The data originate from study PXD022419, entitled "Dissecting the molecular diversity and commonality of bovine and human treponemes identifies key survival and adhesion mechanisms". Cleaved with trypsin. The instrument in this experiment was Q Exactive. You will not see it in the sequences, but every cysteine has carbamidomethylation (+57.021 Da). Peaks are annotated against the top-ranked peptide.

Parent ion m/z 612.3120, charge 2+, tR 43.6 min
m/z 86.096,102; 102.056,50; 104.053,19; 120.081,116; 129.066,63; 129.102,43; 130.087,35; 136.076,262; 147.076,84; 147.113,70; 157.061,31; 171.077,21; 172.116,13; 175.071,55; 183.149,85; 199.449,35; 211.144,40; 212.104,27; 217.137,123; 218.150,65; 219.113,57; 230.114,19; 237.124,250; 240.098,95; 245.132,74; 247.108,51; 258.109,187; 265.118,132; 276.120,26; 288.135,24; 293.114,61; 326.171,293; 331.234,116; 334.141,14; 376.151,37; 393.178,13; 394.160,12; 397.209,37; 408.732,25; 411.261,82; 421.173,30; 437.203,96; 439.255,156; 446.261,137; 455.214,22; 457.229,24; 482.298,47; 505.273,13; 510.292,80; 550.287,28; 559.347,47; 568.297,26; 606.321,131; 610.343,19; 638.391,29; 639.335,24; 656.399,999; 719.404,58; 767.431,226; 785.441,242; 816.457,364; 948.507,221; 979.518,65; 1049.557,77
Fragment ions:
y1+ +K 147.113
y2+ +A 218.150
y3+ +L 331.234
y4+ +D 446.261
y5+ +I 559.347
y6+ +P 656.399
y7+ +E 785.441
y8+ +Y 948.507
y9+ +T 1049.557
b2+ +SS 175.071
b3+ +T 276.120
y1-H2O+ 129.102
y1-NH3+ 130.087
y6-H2O+ 638.391
y7-H2O+ 767.431
b2-H2O+ 157.061
b3-H2O+ 258.109
b4-H2O+ 421.173
a2+ 147.076
internal PI-CO 183.149
internal PI 211.144
internal TY-CO 237.124
internal TY-H2O 247.108
internal TY 265.118
internal YE 293.114
internal PID 326.171
internal TYE-H2O 376.151
internal TYE 394.160
internal PIDL 439.255
internal EPID 455.214
internal PIDLA 510.292
immonium L/I 86.096
immonium E 102.056
immonium Y 136.076
Best candidate: SSTYEPIDLAK
How sure: firm
Elemental formula: C54H86N12O20 | Precursor error: +1.1 ppm | Matched intensity: 71% | Bond coverage: 9 of 10 | Protein: 2-aminoethylphosphonate--pyruvate transaminase (FUT82_08635, A0A0B7GPP9) | Residues whose order the peaks leave open: none
Apparently also in the isolation window: MLYPITTQTR, 2+, precursor 612.33. Ions: b2+ 245.132, y4+ 505.273, y5+ 606.321, y6+ 719.404, y7+ 816.457, y8+ 979.518